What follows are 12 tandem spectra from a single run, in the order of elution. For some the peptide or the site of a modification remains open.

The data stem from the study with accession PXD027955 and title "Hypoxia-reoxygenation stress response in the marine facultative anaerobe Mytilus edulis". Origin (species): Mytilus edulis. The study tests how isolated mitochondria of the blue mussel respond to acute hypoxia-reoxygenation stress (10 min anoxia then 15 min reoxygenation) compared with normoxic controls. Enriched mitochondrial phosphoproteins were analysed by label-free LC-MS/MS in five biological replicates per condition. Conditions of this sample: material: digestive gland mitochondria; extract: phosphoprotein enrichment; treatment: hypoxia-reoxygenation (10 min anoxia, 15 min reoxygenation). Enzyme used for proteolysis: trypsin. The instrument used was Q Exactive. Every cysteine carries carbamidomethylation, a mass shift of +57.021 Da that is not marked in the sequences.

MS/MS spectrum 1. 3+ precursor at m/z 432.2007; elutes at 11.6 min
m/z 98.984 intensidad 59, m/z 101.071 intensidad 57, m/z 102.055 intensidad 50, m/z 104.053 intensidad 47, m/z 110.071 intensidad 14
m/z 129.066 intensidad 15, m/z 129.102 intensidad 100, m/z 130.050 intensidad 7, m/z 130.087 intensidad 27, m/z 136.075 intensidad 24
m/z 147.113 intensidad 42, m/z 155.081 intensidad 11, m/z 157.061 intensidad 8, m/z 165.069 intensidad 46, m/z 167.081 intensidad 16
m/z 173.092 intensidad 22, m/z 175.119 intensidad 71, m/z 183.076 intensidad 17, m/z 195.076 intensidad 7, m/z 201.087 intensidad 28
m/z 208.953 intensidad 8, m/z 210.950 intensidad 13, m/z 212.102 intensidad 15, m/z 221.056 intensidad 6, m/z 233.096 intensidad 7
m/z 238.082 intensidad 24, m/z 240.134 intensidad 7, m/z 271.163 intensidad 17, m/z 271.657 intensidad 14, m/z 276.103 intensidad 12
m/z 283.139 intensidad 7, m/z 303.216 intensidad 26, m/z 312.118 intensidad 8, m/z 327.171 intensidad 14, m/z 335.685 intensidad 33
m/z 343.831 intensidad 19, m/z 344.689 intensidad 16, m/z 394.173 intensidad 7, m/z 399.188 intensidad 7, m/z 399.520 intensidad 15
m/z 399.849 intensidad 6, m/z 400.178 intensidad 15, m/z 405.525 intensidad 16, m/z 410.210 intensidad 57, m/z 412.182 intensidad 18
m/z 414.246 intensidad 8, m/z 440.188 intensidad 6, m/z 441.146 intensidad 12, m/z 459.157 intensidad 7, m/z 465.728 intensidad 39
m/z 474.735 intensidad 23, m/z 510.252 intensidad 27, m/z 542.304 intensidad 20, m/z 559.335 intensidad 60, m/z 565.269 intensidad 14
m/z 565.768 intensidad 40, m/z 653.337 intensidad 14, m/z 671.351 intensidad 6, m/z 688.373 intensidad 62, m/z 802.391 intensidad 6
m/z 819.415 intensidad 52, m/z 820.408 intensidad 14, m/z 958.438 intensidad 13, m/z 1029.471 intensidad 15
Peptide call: SSGGADKSSGGADAK
Match probability: 0.25
Next best: DSWSRDRNMK (prob. 0.10); something else (prob. 0.65)
More than one peptide fits the precursor and some of the fragments.
Labelled peaks (top candidate): 129.102 y1-H2O; 130.087 y1-NH3; 147.113 y1; 157.061 b2-H2O; 802.391 y9-H2O; 820.408 y9

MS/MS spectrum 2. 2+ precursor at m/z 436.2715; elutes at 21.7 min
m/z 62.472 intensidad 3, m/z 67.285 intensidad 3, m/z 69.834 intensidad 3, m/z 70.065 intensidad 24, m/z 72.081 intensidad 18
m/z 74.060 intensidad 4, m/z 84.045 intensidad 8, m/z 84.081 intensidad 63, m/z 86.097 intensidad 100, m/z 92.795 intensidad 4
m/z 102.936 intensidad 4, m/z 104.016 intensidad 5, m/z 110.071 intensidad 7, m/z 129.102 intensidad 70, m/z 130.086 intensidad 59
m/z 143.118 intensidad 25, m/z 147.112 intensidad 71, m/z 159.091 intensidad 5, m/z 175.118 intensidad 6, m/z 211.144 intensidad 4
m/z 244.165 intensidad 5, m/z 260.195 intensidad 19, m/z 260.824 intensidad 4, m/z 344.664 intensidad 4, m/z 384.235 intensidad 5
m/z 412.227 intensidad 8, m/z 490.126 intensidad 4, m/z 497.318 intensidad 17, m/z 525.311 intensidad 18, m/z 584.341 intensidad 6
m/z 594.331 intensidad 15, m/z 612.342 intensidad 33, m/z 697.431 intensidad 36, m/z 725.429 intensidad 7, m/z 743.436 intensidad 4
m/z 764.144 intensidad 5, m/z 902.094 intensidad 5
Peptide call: KPIWSIK
Match probability: 0.60
Next best: RPTGISLK (prob. 0.20); something else (prob. 0.20)
More than one peptide fits the precursor and some of the fragments.
Labelled peaks (top candidate): 70.065 imm(P); 84.081 imm(K-NH3); 86.097 imm(L/I); 129.102 y1-H2O; 130.086 y1-NH3; 147.112 y1; 159.091 imm(W); 211.144 int(PI); 260.195 y2; 497.318 a4; 525.311 b4; 594.331 b5-H2O; 612.342 b5; 697.431 a6; 725.429 b6; 743.436 y6

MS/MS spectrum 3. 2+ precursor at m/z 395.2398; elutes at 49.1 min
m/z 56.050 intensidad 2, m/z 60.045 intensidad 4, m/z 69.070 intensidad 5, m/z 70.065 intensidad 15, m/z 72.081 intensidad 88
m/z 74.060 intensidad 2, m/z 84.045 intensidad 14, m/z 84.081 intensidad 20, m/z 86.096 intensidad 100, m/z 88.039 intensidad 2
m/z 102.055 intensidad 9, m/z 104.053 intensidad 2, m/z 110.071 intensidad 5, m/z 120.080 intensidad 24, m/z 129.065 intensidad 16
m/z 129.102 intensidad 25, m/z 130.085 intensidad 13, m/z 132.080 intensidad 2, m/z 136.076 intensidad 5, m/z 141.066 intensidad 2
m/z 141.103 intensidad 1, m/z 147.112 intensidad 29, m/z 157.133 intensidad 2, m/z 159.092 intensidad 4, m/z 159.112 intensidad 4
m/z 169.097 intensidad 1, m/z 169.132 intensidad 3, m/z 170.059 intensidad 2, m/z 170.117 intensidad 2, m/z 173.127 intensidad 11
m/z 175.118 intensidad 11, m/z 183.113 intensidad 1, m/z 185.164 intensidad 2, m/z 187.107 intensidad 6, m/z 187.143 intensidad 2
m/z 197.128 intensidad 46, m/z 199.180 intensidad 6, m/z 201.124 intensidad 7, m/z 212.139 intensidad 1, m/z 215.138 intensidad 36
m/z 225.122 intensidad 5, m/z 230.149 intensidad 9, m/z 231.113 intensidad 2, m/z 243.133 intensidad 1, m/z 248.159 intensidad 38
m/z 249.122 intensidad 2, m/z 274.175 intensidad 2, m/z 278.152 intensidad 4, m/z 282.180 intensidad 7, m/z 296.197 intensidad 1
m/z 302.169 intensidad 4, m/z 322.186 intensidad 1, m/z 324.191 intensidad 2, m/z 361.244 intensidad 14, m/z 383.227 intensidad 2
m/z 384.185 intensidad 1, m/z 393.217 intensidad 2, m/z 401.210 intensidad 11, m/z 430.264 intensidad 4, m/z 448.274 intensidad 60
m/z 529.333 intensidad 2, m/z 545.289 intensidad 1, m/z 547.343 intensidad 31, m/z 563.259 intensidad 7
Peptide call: EIVSLTK
Match probability: 0.85
Next best: something else (prob. 0.15)
Precursor mass error: +0.9 ppm
Labelled peaks: 60.045 imm(S); 72.081 imm(V); 74.060 imm(T); 84.045 imm(E-H2O); 84.081 imm(K-NH3); 86.096 imm(L/I); 102.055 a1; 129.102 y1-H2O; 130.085 y1-NH3; 147.112 y1; 159.112 int(VS-CO); 169.097 int(VS-H2O); 173.127 int(SL-CO); 183.113 int(SL-H2O); 187.107 int(VS); 201.124 int(SL); 215.138 a2; 225.122 b2-H2O; 230.149 y2-H2O; 243.133 b2; 248.159 y2; 274.175 y5(2+); 302.169 int(SLT); 324.191 b3-H2O; 361.244 y3; 430.264 y4-H2O; 448.274 y4; 529.333 y5-H2O; 547.343 y5

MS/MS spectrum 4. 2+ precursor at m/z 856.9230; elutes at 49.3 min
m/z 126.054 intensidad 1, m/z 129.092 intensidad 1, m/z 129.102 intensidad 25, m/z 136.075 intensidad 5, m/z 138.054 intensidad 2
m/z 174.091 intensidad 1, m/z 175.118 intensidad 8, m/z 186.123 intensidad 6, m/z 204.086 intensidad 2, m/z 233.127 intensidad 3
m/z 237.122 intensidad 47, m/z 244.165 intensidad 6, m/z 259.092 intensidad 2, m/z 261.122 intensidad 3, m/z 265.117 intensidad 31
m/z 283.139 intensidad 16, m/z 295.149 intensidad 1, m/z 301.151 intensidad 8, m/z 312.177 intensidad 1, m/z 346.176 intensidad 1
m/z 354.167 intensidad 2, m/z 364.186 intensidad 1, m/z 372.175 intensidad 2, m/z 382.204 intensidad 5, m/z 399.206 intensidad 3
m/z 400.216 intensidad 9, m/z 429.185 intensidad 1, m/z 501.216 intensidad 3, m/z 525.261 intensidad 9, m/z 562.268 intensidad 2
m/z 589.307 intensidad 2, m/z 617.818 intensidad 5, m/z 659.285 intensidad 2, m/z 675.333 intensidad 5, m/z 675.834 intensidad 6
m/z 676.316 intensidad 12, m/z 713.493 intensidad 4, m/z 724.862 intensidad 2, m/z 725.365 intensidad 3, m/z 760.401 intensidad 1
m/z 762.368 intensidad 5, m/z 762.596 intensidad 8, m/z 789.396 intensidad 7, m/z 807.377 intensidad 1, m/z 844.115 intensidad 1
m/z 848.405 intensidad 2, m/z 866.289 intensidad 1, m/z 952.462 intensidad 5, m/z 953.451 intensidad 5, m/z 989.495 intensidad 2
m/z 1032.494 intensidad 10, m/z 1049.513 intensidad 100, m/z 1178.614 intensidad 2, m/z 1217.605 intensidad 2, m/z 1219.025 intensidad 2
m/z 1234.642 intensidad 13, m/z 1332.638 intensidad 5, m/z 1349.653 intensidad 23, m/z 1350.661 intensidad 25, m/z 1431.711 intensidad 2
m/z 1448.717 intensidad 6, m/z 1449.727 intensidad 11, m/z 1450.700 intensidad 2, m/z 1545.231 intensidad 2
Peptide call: no peptide assigned

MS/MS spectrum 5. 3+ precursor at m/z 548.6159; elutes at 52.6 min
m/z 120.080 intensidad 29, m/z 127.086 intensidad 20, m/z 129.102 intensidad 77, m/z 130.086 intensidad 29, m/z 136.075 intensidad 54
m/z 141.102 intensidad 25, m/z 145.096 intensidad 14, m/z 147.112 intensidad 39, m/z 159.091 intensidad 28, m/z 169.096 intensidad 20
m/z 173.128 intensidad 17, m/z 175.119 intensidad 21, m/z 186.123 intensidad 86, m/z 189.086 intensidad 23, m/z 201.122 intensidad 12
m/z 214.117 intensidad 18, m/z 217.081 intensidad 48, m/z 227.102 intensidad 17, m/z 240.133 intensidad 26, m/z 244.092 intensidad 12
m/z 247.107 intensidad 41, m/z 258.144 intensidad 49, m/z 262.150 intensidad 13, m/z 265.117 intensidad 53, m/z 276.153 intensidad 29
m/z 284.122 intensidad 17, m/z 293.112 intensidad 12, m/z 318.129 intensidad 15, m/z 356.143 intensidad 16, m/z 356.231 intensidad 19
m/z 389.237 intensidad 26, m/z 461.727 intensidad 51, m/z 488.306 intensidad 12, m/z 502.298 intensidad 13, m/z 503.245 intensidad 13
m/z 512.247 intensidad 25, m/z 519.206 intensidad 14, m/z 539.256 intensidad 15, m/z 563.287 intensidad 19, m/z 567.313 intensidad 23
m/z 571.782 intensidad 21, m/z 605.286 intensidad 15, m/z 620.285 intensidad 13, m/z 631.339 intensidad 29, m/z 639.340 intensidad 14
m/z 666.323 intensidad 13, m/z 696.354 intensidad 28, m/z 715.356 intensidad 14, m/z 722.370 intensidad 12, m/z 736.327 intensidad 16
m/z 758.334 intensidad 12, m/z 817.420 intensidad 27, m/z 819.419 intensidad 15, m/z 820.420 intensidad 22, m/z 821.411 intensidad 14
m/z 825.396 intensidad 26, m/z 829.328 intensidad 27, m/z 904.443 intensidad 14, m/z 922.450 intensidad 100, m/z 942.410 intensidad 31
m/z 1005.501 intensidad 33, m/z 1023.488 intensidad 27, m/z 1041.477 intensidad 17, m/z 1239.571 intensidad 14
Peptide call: not identified
A peptide near this m/z would explain some peaks: EYISETPEEYKEK/3 at m/z 548.93, with 147.112 y1; 276.153 y2; 293.112 b2; 567.313 y4; 696.354 y5; 825.396 y6; 922.450 y7; 1239.571 y10

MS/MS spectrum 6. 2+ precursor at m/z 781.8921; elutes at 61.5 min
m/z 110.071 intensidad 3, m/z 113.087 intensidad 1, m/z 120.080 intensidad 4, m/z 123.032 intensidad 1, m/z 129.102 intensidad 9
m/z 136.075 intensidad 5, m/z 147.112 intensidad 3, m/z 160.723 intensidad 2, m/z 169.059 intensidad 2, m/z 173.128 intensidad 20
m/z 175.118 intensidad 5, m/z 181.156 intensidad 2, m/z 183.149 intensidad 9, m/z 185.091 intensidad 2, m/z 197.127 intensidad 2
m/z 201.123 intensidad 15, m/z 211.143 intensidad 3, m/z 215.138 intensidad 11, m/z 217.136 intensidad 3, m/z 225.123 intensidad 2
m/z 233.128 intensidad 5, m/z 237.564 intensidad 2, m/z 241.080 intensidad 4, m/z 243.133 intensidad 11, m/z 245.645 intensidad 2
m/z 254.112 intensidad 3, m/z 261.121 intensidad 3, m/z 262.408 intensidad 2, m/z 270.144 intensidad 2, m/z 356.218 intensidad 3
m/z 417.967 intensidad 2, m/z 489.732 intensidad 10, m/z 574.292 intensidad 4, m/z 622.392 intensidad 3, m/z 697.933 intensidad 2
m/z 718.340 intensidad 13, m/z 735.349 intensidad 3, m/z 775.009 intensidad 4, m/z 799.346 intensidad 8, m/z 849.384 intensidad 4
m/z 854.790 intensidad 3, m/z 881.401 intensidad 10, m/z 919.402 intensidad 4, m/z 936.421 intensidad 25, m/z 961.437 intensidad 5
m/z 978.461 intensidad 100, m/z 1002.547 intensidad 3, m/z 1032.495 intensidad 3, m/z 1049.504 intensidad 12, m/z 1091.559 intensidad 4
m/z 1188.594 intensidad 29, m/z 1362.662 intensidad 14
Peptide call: no reliable match

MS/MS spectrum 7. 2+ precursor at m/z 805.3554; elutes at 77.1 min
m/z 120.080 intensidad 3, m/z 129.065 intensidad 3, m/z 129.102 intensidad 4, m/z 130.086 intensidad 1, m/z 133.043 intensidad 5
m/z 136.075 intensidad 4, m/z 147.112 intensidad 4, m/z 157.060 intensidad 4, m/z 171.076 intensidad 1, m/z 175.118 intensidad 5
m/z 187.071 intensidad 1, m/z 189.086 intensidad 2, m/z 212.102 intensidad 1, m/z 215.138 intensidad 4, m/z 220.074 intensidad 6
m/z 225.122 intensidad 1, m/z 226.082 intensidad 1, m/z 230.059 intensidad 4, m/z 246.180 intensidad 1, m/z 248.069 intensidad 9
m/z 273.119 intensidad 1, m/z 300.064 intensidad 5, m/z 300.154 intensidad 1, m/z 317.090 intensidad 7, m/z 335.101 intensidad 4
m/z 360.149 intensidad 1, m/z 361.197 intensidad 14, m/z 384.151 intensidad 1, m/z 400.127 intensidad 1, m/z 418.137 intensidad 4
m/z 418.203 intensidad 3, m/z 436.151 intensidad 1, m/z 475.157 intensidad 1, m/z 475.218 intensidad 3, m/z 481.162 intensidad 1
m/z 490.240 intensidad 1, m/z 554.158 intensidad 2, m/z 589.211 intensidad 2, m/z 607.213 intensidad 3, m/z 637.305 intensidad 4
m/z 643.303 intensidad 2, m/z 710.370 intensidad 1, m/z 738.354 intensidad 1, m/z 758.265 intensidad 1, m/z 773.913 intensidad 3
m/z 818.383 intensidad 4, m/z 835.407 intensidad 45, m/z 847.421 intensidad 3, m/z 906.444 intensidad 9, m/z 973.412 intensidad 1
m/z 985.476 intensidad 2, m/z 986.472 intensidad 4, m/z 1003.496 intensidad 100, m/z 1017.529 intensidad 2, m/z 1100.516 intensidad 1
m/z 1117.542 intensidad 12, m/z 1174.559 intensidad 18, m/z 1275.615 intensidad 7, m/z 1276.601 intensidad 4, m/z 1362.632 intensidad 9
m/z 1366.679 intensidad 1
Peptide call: none found

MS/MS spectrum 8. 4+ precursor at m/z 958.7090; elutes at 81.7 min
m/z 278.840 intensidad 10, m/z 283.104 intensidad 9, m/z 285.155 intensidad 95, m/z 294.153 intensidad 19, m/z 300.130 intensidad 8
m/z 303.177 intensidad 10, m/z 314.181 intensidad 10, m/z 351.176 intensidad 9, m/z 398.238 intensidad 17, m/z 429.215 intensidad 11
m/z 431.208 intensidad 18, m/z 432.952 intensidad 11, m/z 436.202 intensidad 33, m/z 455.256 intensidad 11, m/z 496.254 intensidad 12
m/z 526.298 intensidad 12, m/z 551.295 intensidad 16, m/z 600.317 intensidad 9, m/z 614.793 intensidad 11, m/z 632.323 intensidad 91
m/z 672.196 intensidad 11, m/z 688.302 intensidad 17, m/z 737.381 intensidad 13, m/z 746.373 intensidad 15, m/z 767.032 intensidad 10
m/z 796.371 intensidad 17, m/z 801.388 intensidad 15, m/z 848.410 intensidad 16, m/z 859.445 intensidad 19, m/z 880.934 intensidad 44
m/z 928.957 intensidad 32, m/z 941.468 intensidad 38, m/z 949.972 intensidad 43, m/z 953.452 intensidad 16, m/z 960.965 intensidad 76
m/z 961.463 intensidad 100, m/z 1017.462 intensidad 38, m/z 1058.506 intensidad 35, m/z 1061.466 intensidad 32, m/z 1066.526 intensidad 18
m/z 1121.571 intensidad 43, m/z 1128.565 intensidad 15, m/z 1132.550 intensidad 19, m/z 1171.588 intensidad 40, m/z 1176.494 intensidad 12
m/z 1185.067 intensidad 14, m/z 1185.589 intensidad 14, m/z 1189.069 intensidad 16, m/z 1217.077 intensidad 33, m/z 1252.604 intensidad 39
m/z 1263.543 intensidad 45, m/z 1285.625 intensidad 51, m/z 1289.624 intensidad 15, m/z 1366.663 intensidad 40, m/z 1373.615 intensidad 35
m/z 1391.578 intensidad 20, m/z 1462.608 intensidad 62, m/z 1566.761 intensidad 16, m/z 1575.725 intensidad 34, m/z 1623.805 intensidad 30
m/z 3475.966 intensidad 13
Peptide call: unassigned

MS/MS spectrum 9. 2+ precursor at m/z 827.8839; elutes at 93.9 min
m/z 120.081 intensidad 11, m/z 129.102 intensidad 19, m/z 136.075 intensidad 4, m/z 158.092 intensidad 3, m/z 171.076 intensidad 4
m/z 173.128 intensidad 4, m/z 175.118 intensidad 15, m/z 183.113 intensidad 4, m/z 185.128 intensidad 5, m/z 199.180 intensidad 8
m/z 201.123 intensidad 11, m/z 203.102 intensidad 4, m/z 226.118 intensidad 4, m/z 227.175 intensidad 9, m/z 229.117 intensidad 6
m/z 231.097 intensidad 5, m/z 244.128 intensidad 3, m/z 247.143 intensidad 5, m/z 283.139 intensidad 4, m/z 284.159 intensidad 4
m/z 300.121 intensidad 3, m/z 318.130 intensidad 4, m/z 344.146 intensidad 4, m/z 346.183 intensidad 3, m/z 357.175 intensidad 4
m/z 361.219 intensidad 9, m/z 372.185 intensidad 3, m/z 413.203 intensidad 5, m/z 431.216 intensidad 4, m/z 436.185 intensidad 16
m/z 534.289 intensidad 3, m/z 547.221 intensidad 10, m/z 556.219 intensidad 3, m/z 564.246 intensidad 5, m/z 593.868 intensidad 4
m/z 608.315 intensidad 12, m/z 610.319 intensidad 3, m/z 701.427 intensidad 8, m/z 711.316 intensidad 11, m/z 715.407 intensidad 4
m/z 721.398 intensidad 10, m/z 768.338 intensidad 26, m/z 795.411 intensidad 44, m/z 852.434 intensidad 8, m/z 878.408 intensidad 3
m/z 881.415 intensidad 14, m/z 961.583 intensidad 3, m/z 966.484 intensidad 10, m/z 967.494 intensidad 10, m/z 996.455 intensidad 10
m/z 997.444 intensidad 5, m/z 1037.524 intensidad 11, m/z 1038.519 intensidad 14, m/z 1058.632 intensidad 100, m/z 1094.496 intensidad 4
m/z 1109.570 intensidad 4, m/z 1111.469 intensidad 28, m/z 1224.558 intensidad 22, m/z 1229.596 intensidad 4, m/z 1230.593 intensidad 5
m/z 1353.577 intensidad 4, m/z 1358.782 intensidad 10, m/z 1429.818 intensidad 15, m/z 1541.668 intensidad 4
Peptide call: not identified

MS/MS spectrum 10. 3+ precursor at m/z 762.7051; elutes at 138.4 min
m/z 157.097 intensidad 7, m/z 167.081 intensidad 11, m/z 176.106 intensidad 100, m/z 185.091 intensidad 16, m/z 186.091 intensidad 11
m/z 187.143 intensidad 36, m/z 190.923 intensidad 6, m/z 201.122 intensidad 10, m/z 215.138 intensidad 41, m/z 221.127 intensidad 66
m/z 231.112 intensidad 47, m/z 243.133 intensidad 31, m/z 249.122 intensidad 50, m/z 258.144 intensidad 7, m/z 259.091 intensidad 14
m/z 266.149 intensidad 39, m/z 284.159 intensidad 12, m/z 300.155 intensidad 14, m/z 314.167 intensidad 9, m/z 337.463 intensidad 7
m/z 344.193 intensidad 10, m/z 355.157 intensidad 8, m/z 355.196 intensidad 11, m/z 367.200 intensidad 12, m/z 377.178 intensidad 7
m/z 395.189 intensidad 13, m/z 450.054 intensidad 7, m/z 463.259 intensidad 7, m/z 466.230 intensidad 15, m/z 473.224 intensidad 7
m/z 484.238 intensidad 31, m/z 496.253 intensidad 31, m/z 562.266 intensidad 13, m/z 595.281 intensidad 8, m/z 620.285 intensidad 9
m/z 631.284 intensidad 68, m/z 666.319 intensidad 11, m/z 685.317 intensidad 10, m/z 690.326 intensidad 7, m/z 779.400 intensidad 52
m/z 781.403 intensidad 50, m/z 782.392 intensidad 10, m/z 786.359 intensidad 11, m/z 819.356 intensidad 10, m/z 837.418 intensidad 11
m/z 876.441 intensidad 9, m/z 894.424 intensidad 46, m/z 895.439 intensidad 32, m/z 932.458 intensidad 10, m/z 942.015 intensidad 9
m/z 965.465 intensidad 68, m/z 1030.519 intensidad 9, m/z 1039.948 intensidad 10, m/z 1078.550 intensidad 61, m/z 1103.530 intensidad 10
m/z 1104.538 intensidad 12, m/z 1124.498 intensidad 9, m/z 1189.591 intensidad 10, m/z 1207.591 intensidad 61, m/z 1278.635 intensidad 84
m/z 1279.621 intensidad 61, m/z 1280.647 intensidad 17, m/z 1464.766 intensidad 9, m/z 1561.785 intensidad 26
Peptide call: unidentified

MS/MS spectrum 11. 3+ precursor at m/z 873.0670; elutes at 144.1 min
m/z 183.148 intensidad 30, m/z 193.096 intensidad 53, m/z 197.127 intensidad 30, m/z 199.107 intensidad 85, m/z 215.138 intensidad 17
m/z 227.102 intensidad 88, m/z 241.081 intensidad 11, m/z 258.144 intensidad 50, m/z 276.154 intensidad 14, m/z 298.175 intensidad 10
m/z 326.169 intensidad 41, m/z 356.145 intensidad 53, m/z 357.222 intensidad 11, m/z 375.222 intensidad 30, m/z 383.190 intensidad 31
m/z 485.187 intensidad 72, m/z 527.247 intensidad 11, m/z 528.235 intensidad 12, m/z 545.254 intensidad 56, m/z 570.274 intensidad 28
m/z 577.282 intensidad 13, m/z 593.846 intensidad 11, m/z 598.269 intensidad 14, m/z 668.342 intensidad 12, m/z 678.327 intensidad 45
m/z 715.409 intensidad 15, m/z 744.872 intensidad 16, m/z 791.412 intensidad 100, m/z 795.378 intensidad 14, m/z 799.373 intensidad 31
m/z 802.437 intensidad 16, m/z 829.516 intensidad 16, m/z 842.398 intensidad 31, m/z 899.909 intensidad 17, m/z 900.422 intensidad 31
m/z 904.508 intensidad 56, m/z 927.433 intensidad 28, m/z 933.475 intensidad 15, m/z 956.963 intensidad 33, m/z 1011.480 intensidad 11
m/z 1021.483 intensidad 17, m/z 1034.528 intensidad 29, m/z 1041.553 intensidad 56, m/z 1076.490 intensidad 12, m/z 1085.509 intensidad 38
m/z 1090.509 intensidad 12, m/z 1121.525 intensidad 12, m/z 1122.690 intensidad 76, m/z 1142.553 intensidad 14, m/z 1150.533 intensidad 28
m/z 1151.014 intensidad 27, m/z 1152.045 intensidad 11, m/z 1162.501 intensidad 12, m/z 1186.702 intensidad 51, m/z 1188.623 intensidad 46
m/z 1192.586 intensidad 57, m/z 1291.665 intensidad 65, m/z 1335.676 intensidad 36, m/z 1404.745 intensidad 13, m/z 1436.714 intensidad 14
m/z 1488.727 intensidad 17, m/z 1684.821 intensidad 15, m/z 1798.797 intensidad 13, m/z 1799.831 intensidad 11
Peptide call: no peptide assigned

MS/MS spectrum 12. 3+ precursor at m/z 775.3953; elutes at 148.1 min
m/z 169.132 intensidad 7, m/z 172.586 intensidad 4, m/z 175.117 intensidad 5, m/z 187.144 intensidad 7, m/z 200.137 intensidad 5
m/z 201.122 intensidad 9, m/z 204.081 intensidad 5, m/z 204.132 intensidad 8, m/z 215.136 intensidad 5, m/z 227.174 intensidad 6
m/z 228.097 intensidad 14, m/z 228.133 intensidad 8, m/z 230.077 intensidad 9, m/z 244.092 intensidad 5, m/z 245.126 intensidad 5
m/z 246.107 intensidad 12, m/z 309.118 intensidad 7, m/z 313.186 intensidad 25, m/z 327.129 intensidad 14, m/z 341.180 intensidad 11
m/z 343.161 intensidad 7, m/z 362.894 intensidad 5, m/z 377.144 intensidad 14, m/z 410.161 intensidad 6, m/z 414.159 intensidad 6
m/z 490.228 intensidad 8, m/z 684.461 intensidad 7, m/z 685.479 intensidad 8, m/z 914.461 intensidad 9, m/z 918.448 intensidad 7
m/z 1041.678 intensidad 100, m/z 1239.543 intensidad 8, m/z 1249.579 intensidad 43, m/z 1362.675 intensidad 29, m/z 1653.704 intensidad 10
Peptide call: unassigned